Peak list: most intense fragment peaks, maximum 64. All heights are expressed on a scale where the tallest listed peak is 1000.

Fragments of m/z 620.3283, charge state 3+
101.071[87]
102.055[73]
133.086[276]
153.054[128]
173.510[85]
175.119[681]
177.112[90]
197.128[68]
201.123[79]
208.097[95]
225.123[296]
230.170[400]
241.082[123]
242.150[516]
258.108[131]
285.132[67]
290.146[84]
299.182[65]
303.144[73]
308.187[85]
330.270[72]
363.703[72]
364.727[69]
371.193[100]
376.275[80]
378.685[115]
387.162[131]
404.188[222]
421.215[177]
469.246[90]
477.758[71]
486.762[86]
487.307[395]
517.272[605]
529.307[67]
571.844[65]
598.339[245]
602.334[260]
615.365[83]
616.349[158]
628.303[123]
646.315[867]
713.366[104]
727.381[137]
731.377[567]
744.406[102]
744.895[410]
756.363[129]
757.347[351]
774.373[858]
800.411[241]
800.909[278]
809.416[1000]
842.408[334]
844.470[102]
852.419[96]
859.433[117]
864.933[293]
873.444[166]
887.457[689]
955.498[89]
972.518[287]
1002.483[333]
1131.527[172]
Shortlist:
- LQEK(+229.16)EDLQELNDR [confident, 99%]
Modified residues: a TMT 6/10/11-plex tag on K4
Monoisotopic mass: 1857.9635 Da
Precursor mass error: -0.2 ppm
Share of listed intensity explained: 81%
Cleavages seen: 12 of 12
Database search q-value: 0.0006
Neutral mass: 1857.963 Da
Ion assignments: 175.119 is y1, 290.146 is y2, 404.188 is y3, 517.272 is y4, 646.315 is y5, 774.373 is y6, 887.457 is y7, 1002.483 is y8, 1131.527 is y9, 744.895 is y10^2+, 809.416 is y11^2+, 873.444 is y12^2+, 242.150 is b2, 371.193 is b3, 364.727 is b4^2+, 972.518 is b6, 486.762 is b6^2+, 387.162 is y3-17, 628.303 is y5-18, 756.363 is y6-18, 757.347 is y6-17, 378.685 is y6-18^2+, 800.411 is y11-18^2+, 800.909 is y11-17^2+, 864.933 is y12-17^2+, 225.123 is b2-17, 955.498 is b6-17, 477.758 is b6-18^2+, 258.108 is internal QE, 487.307 is internal EK(+229.16), 598.339 is internal EK(+229.16)E-18, 602.334 is internal K(+229.16)ED, 615.365 is internal QEK(+229.16), 616.349 is internal EK(+229.16)E, 731.377 is internal EK(+229.16)ED, 744.406 is internal QEK(+229.16)E, 101.071 is imm Q, 102.055 is imm E, 230.170 is whole tag

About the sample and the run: Organism(s): Homo sapiens. Enzyme used for proteolysis: trypsin. Fragmentation by HCD; spectra measured on LTQ Orbitrap.